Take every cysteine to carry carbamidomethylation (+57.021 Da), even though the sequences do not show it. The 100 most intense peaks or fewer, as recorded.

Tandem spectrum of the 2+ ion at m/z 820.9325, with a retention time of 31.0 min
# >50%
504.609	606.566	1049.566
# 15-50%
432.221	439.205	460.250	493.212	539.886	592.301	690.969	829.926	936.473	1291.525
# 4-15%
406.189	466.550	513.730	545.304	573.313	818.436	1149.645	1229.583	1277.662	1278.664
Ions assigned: none
Proposed sequence: unassigned
Measured neutral mass: 1639.850 Da

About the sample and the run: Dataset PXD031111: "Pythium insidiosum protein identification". Sampled organism(s): Pythium sp. PV So7. Conditions of this sample: strain: Pi-S; material: cell-free culture filtrate; medium: Sabouraud dextrose broth; time: 7 days; treatment: 25 °C (ambient temperature). The protease here was trypsin. Instrument of acquisition: Bruker Daltonics micrOTOF series.